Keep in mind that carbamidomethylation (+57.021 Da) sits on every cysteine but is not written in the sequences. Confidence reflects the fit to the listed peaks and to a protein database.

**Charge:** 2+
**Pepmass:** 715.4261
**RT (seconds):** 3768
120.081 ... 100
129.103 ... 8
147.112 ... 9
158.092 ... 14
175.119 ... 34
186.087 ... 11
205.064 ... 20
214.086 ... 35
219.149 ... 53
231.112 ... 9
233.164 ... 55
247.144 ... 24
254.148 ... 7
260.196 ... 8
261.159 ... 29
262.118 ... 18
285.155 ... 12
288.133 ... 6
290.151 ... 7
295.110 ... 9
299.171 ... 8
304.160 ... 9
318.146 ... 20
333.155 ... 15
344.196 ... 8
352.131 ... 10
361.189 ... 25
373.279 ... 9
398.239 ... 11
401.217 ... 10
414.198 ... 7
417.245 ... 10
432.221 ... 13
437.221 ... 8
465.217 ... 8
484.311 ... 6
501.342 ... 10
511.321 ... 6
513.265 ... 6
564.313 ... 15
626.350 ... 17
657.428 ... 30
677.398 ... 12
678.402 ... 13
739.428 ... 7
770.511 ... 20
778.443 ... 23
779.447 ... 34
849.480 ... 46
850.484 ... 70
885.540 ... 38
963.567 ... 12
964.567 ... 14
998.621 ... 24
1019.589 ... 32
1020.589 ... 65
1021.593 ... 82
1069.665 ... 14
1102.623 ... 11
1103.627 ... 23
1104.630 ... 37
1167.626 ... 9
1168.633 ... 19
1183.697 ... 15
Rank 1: VFNALDIGVQLLK [almost certain]
Elemental formula: C67H112N16O18
Matched intensity: 34%
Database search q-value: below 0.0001
Order not shown by the fragments: V1-F2, G8-V9
Labelled peaks: 120.081 [imm. F], 129.103 [y1-H2O], 147.112 [y1], 219.149 [a2], 247.144 [b2], 260.196 [y2], 285.155 [internal GVQ], 299.171 [internal NAL], 333.155 [internal FNA], 361.189 [b3], 373.279 [y3], 398.239 [internal IGVQ], 414.198 [internal NALD], 432.221 [b4], 484.311 [y4-NH3], 501.342 [y4], 657.428 [y6], 770.511 [y7], 885.540 [y8], 998.621 [y9], 1069.665 [y10], 1183.697 [y11]

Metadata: The digesting enzyme was trypsin. The mass spectrometer used was Q Exactive, with HCD as the fragmentation method.